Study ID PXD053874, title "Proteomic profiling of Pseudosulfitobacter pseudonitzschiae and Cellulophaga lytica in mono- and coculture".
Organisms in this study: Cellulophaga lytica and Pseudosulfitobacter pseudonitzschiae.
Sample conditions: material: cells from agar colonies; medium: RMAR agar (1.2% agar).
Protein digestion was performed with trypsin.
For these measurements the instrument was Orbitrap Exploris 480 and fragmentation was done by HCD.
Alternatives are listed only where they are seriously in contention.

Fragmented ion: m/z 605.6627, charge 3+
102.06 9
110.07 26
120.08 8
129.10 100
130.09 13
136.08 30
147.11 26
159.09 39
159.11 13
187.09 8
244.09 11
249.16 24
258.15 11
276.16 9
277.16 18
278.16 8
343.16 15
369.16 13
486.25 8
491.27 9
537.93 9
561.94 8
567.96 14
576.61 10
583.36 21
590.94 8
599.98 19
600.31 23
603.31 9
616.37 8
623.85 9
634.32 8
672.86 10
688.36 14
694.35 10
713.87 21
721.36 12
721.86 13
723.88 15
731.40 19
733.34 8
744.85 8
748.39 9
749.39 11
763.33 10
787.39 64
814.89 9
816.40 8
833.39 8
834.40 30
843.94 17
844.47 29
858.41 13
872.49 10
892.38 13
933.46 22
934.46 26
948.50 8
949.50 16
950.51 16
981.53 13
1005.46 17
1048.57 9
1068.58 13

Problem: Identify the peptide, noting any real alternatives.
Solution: KNEVYISHLDLNIEK
Conf.: 0.99

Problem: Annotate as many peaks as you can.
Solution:
147.11  y1
276.16  y2
616.37  y5
731.40  y6
844.47  y7
981.53  y8
491.27  y8 2+
1068.58  y9
672.86  y11 2+
843.94  y14 2+
634.32  b5
486.25  b8 2+
600.31  b10 2+
713.87  b12 2+
129.10  y1-H2O
130.09  y1-NH3
258.15  y2-H2O
599.98  precursor-NH3 3+
343.16  NEV internal
102.06  imm E
110.07  imm H
136.08  imm Y
Looks chimeric with: ALKVGNPMLEDTDMGPK [z=3] - b6 583.36, y7 763.33, y8 892.38, y9 1005.46